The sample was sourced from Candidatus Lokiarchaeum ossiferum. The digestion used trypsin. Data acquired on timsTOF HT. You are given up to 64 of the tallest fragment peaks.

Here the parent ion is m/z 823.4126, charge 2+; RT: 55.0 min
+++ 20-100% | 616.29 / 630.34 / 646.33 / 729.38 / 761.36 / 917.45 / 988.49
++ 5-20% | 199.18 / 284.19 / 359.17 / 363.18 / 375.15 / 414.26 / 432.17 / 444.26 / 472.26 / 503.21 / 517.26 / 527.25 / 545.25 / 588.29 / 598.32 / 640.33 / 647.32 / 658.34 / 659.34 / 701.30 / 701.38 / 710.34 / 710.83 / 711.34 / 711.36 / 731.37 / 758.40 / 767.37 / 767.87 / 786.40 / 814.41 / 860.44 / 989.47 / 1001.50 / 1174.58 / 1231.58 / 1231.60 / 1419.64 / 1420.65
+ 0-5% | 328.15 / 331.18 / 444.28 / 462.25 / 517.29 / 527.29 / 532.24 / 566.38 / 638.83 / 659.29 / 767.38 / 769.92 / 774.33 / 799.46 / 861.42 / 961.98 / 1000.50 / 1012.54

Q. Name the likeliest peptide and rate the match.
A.
#1 IIGMGWAGVDPSVMGR (99%)

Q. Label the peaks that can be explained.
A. 363.18 (y3 +MGR) | 462.25 (y4 +V) | 646.33 (y6 +PS) | 761.36 (y7 +D) | 860.44 (y8 +V) | 917.45 (y9 +G) | 988.49 (y10 +A) | 1174.58 (y11 +W) | 1231.58 (y12 +G) | 616.29 (y12(2+)) | 1419.64 (y14 +GM) | 710.34 (y14(2+)) | 284.19 (b3 +IIG) | 472.26 (b5 +MG) | 658.34 (b6 +W) | 729.38 (b7 +A) | 786.40 (b8 +G) | 1000.50 (b10 +VD) | 640.33 (b6-H2O) | 711.36 (b7-H2O) | 199.18 (a2) | 630.34 (a6) | 701.38 (a7) | 758.40 (a8) | 814.41 (precursor-H2O(2+)) | 359.17 (int. IGMG) | 375.15 (int. MGW) | 432.17 (int. GMGW) | 1420.65 (y14 M+1)

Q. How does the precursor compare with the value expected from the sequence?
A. The expected m/z is 823.4131, making the error -0.6 ppm.